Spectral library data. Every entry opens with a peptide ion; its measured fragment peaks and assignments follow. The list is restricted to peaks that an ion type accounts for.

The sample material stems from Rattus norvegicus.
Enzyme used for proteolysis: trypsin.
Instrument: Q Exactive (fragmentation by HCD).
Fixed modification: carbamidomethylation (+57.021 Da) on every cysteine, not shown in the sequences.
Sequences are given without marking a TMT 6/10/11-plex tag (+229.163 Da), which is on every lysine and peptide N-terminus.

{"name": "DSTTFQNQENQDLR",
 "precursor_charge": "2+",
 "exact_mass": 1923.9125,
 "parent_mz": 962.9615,
 "Mz": [101.071,120.081,158.093,175.119,230.170,243.109,271.177,288.203,345.197,386.204,403.232,404.232,432.229,505.283,515.266,533.277,606.331,616.314,634.323,645.332,753.399,763.384,774.376,781.393,881.456,902.436,909.451,953.956,954.449,999.450,1016.477,1023.492,1144.533,1151.550,1263.564,1291.608,1392.652,1493.697,1580.731,1620.690,1637.728],
 "RelativeIntensity": [0.01,0.02,0.05,0.31,0.23,0.06,0.05,1.00,0.30,0.02,0.02,0.10,0.13,0.08,0.03,0.12,0.06,0.03,0.16,0.11,0.05,0.05,0.03,0.13,0.03,0.05,0.16,0.06,0.22,0.02,0.07,0.12,0.08,0.03,0.02,0.11,0.12,0.07,0.20,0.03,0.17],
 "ion": ["imm Q","imm F","y1-NH3","y1","intact tag","int(QN)","y2-NH3","y2","b1","y3-NH3","y3","a2","b2","a3","b3-H2O","b3","a4","b4-H2O","b4","y5","a5","b5-H2O","y6","b5","a6","y7","b6","precursor-H2O 2+","precursor-NH3 2+","y8-NH3","y8","b7","y9","b8","b9-NH3","y10","y11","y12","y13","b12-NH3","b12"]}
ID confidence: 0.99

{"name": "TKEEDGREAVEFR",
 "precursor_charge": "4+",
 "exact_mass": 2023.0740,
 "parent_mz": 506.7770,
 "Mz": [102.055,112.087,120.081,158.093,175.119,230.170,305.161,322.187,344.741,409.263,425.576,451.229,473.783,482.254,531.257,531.297,539.768,550.298,568.306,617.323,621.335,629.346,693.866,694.370,732.370,750.377],
 "RelativeIntensity": [0.18,0.13,0.43,0.22,0.53,0.29,0.15,0.89,0.03,0.14,0.03,0.12,0.14,0.93,0.03,1.00,0.04,0.09,0.13,0.03,0.18,0.10,0.04,0.06,0.03,0.16],
 "ion": ["imm E","imm R-NH3","imm F","y1-NH3","y1","intact tag","y2-NH3","y2","b2 2+","b3 2+","b7 3+","y3","b4 2+","y8 2+","y9-NH3 2+","b5 2+","y9 2+","y4","b11 3+","b12 3+","y5","b7-NH3 2+","b8-NH3 2+","b8-NH3 2+ 13C","y6-H2O","y6"]}
ID confidence: 0.99

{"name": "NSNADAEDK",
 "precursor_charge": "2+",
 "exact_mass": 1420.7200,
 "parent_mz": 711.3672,
 "Mz": [230.170,316.218,344.212,376.275,403.250,431.244,473.290,491.301,517.293,528.264,545.288,588.330,616.322,620.344,691.381,702.360,702.853,713.342,714.327,731.351,788.399,802.388,806.409,877.447,903.435,914.405,931.431,974.464,991.483,1029.430,1046.457,1078.517],
 "RelativeIntensity": [1.00,0.13,0.33,0.77,0.13,0.13,0.02,0.21,0.10,0.01,0.27,0.09,0.12,0.17,0.53,0.08,0.27,0.02,0.08,0.69,0.02,0.13,0.14,0.11,0.07,0.02,0.20,0.03,0.10,0.07,0.41,0.16],
 "ion": ["intact tag","a1","b1","y1","a2","b2","y2-H2O","y2","a3","b3-NH3","b3","a4","b4","y3","y4","precursor-H2O 2+","precursor-NH3 2+","b5-H2O","b5-NH3","b5","y5-H2O","b6","y5","y6","a7","b7-NH3","b7","y7-NH3","y7","b8-NH3","b8","y8"]}
ID confidence: 0.99

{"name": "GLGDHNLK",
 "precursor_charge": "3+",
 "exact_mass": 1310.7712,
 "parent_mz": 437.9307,
 "Mz": [110.071,225.098,230.170,252.109,253.093,259.196,287.191,346.189,355.194,359.249,362.220,370.734,372.279,376.275,400.275,403.210,403.704,412.216,432.255,448.245,457.296,471.348,489.359,572.323,586.375,603.401,681.386,691.369,709.382],
 "RelativeIntensity": [0.69,0.02,0.26,0.02,0.02,0.01,0.04,0.05,0.13,0.01,0.02,0.02,0.03,0.35,0.05,0.02,0.01,0.07,0.03,0.01,0.10,0.02,0.24,1.00,0.09,0.18,0.02,0.02,0.04],
 "ion": ["imm H","int(DH-CO)","intact tag","int(HN)","int(DH)","a1","b1","b5-H2O 2+","b5 2+","y1-NH3","y4-NH3 2+","y4 2+","a2","y1","b2","b6-H2O 2+","b6-NH3 2+","b6 2+","precursor-NH3 3+","y6-NH3 2+","b3","y2-H2O","y2","b4","y3-NH3","y3","a5","b5-H2O","b5"]}
ID confidence: 0.99

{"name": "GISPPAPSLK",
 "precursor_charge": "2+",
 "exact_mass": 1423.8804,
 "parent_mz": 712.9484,
 "Mz": [141.102,157.097,169.097,185.092,195.113,230.170,259.197,264.134,266.149,282.145,287.191,353.183,363.203,372.281,376.275,400.276,421.270,450.234,459.312,469.297,469.797,487.307,489.359,563.319,566.351,576.389,584.359,655.433,673.444,703.942,724.455,744.480,752.451,841.535,920.578,936.536,938.586,1007.605,1021.621,1025.618,1049.617,1138.700],
 "RelativeIntensity": [0.01,0.08,0.02,0.07,0.04,0.68,0.06,0.03,0.08,0.04,0.53,0.04,0.01,0.51,0.42,0.60,0.02,0.05,0.24,0.13,0.58,1.00,0.17,0.06,0.04,0.08,0.04,0.05,0.99,0.05,0.18,0.21,0.32,0.47,0.02,0.07,0.88,0.02,0.04,0.27,0.05,0.02],
 "ion": ["int(PA-CO)","int(SP-CO)","int(PA)","int(SP)","int(PP)","intact tag","a1","int(SPP-H2O)","int(PPA)","int(SPP)","b1","int(SPPA)","int(PPAP)","a2","y1","b2","y6 2+","int(PPAPS)","a3","b3-H2O","y7 2+","b3","y2","int(PPAPSL)","b4-H2O","y3","b4","y4-H2O","y4","precursor-H2O 2+","a6","y5","b6","y6","y7-H2O","b8","y7","y8-H2O","a9","y8","b9","y9"]}
ID confidence: 0.99